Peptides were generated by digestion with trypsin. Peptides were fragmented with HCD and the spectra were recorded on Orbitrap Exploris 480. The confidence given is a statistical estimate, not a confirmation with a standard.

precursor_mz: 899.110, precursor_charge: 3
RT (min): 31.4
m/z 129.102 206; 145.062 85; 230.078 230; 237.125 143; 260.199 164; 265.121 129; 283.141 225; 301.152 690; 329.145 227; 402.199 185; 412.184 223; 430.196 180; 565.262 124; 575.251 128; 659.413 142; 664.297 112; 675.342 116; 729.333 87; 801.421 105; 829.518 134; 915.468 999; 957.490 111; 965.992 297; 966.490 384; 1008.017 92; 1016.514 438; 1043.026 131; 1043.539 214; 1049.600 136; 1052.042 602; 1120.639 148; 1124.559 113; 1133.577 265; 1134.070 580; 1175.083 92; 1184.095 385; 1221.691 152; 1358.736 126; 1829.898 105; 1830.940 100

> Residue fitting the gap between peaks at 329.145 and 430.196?
gap=101.051; residue=threonine (T); residue mass=101.048

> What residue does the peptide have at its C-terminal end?
K, lysine.

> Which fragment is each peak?
- 260.199: y(2)
- 659.413: y(6)
- 829.518: y(8)
- 1049.600: y(10)
- 1120.639: y(11)
- 1221.691: y(12)
- 1358.736: y(13)
- 801.421: y(16) 2+
- 915.468: y(18) 2+
- 965.992: y(19) 2+
- 1016.514: y(20) 2+
- 1052.042: y(21) 2+
- 1133.577: y(22) 2+
- 1184.095: y(23) 2+
- 230.078: b(3)
- 329.145: b(4)
- 430.196: b(5)
- 664.297: b(7)
- 129.102: y(1)-H2O
- 957.490: y(19)-NH3 2+
- 1008.017: y(20)-NH3 2+
- 1043.026: y(21)-H2O 2+
- 1124.559: y(22)-H2O 2+
- 1175.083: y(23)-H2O 2+
- 412.184: b(5)-H2O
- 575.251: b(6)-H2O
- 145.062: a(2)
- 301.152: a(4)
- 402.199: a(5)
- 237.125: int TY-CO
- 265.121: int TY
- 966.490: y(19) 2+ M+1
- 1134.070: y(22) 2+ M+1

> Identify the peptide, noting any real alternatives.
GN[Deamidated]GVTYATTPMGADHTAGYAVTANILK (strong)

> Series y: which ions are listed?
y2, y6, y8, y10, y11, y12, y13, y16, y18, y19, y20, y21, y22 and y23.

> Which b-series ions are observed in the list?
b3, b4, b5 and b7.

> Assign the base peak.
m/z 915.468 corresponds to y(18) 2+, i.e. the last 18 residues (PMGADHTAGYAVTANILK), charge 2+.